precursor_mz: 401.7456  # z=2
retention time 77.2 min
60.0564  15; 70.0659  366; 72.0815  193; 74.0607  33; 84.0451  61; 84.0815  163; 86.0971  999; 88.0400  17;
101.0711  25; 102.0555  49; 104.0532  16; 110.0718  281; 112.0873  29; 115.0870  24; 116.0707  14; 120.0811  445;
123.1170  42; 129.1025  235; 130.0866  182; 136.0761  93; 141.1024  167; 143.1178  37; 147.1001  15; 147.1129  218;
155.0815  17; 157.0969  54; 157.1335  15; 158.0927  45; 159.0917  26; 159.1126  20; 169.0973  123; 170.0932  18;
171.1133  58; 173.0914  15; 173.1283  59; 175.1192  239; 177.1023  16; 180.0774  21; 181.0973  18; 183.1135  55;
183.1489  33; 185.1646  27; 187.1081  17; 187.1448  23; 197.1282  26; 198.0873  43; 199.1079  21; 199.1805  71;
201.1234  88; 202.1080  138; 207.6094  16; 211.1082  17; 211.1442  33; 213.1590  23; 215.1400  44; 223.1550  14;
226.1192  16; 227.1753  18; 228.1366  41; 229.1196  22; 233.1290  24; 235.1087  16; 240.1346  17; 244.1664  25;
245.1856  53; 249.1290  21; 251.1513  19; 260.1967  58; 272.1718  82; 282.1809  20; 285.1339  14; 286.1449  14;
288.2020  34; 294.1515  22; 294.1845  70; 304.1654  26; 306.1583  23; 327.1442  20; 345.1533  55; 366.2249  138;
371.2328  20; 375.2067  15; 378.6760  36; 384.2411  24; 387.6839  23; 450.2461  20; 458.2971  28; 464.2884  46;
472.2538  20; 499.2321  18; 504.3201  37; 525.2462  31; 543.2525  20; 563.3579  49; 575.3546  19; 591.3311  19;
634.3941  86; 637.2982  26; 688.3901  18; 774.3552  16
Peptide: APAVGFLK (confident, 99%)
Mods: none | Calculated monoisotopic mass: 801.4749 Da | Mass error: +2.2 ppm | Explained intensity: 57% | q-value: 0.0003 | From protein: BPL/LPL catalytic domain-containing protein (lipt-1, O45303) | Residues: 191-198
Identified fragments:
147.1129: y1
260.1967: y2
464.2884: y4
563.3579: y5
282.1809: y5^2
634.3941: y6
366.2249: y7^2
169.0973: b2
240.1346: b3
129.1025: y1-H2O
130.0866: y1-NH3
141.1024: a2
143.1178: int AV-CO
157.0969: int VG
171.1133: int AV
228.1366: int AVG
304.1654: int VGF
472.2538: int PAVGF
70.0659: imm(P)
72.0815: imm(V)
84.0815: imm(K-NH3)
86.0971: imm(L/I)
120.0811: imm(F)

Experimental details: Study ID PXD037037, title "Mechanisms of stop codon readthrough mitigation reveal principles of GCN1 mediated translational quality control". Organisms in this study: Caenorhabditis elegans and Homo sapiens. Peptides were produced with trypsin as the protease. Precursors were fragmented using HCD; instrument: Q Exactive HF.